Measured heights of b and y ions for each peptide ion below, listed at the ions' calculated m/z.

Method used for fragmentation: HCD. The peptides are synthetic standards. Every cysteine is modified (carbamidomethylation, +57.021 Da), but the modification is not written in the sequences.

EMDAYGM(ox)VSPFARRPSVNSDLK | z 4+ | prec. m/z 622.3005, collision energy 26
Mz 147.11 Int 5 = y1 | Mz 260.20 Int 28 = y2 | Mz 261.09 Int 4 = b2 | Mz 376.12 Int 1 = b3 | Mz 447.15 Int 1 = b4 | Mz 496.28 Int 2 = y13 3+ |
Mz 525.29 Int 4 = y14 3+ | Mz 558.31 Int 6 = y15 3+ | Mz 607.32 Int 7 = y16 3+ | Mz 626.33 Int 100 = y17 3+ | Mz 680.68 Int 57 = y18 3+ | Mz 704.36 Int 15 = y19 3+ |
Mz 742.70 Int 45 = y20 3+ | Mz 786.38 Int 3 = y21 3+

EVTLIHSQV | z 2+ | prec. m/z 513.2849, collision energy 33
Mz 118.09 Int 20 = y1 | Mz 229.12 Int 41 = b2 | Mz 246.14 Int 5 = y2 | Mz 330.17 Int 9 = b3 | Mz 333.18 Int 14 = y3 | Mz 348.71 Int 2 = y6 2+ |
Mz 390.72 Int 5 = b7 2+ | Mz 470.24 Int 100 = y4 | Mz 583.32 Int 70 = y5 | Mz 696.40 Int 32 = y6 | Mz 780.43 Int 18 = b7 | Mz 797.45 Int 86 = y7 |
Mz 896.52 Int 2 = y8

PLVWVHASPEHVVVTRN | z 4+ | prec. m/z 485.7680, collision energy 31
Mz 133.06 Int 3 = y1 | Mz 211.14 Int 28 = b2 | Mz 289.16 Int 1 = y2 | Mz 294.68 Int 1 = y5 2+ | Mz 310.21 Int 14 = b3 | Mz 344.21 Int 1 = y6 2+ |
Mz 366.71 Int 13 = b6 2+ | Mz 390.21 Int 13 = y3 | Mz 402.23 Int 3 = b7 2+ | Mz 412.74 Int 15 = y7 2+ | Mz 418.55 Int 44 = b11 3+ | Mz 445.75 Int 6 = b8 2+ |
Mz 449.24 Int 18 = y12 3+ | Mz 451.58 Int 10 = b12 3+ | Mz 477.26 Int 2 = y8 2+ | Mz 482.26 Int 12 = y13 3+ | Mz 484.60 Int 4 = b13 3+ | Mz 489.28 Int 54 = y4 |
Mz 494.27 Int 3 = b9 2+ | Mz 496.29 Int 10 = b4 | Mz 525.79 Int 15 = y9 2+ | Mz 544.29 Int 16 = y14 3+ | Mz 558.80 Int 29 = b10 2+ | Mz 569.30 Int 14 = y10 2+ |
Mz 577.31 Int 26 = y15 3+ | Mz 588.35 Int 100 = y5 | Mz 595.36 Int 7 = b5 | Mz 604.82 Int 17 = y11 2+ | Mz 615.00 Int 15 = y16 3+ | Mz 627.32 Int 17 = b11 2+ |
Mz 673.35 Int 22 = y12 2+ | Mz 687.41 Int 25 = y6 | Mz 722.89 Int 10 = y13 2+ | Mz 732.42 Int 1 = b6 | Mz 803.46 Int 2 = b7 | Mz 815.93 Int 5 = y14 2+ |
Mz 824.47 Int 3 = y7 | Mz 890.49 Int 4 = b8 | Mz 1050.57 Int 4 = y9 | Mz 1116.58 Int 6 = b10 | Mz 1137.60 Int 3 = y10 | Mz 1208.64 Int 1 = y11